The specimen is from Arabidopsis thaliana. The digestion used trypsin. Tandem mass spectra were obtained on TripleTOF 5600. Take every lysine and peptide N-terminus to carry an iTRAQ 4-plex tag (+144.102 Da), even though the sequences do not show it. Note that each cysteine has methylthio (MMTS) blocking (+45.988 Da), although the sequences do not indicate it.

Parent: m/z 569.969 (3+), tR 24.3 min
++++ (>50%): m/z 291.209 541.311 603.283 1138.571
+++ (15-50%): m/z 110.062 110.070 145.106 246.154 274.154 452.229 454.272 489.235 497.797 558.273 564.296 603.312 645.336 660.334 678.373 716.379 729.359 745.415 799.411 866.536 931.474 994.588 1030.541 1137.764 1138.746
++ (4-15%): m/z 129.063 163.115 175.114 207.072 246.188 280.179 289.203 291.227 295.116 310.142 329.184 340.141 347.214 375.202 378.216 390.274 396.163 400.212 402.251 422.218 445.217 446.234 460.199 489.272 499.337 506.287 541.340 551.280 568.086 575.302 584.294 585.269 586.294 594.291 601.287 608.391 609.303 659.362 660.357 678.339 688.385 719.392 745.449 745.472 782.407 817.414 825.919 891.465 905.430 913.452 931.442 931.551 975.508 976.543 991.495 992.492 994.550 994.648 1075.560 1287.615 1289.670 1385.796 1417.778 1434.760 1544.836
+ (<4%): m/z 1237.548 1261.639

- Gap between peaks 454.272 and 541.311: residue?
  Spacing 87.039 -> serine (S), residue mass 87.032.

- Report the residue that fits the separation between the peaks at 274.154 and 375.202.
  Difference 101.048, in line with threonine (T) (residue mass 101.048).

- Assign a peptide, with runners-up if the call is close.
  1) ETNNLTNVHSYK [0.99]

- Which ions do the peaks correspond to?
  291.21: y1; 454.27: y2; 541.31: y3; 678.37: y4; 891.47: y6; 1434.76: y11; 274.15: b1; 375.20: b2; 489.24: b3; 603.28: b4; 716.38: b5; 817.41: b6; 931.47: b7; 1030.54: b8; 584.29: b9^2; 660.36: y4-18; 975.51: y7-17; 585.27: b4-18; 799.41: b6-18; 913.45: b7-18; 575.30: b9-18^2; 246.15: a1; 564.30: p-17^3; 329.18: int. NLT; 452.23: int. TNVH; 110.07: immonium H

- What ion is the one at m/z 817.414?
  The peak at m/z 817.414 belongs to b6, i.e. the first 6 residues (ETNNLT), charge 1+.